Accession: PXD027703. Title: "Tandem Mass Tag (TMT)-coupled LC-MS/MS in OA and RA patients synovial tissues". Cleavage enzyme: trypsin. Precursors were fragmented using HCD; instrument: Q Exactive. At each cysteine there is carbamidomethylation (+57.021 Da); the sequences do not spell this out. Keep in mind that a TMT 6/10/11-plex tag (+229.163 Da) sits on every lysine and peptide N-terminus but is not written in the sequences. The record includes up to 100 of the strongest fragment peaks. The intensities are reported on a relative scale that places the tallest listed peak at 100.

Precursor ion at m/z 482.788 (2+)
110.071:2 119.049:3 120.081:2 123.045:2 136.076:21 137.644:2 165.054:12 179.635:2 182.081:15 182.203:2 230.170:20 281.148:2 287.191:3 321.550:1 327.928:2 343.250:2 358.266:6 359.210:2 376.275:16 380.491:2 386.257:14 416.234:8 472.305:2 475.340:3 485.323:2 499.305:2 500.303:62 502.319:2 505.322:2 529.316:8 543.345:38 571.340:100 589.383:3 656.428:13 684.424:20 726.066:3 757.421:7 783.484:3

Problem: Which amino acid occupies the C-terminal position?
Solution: Y = tyrosine.

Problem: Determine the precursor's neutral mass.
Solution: First m/z − 1.00728, then × 2: 963.561 Da.

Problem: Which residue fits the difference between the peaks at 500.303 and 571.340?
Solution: The gap amounts to 71.037; the matching residue is alanine (A) at residue mass 71.037.

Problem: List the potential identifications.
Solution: GVNAIVY
Match probability: 99%
Could also be: none found

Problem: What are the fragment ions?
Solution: imm Y = 136.08; y1 = 182.08; intact tag = 230.17; y2 = 281.15; b1 = 287.19; a2 = 358.27; b2 = 386.26; a3 = 472.31; b3 = 500.30; a4 = 543.35; b4 = 571.34; a5 = 656.43; b5 = 684.42; b6 = 783.48

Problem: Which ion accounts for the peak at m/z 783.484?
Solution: Assignment for m/z 783.484: b6, i.e. the first 6 residues (GVNAIV), charge 1+.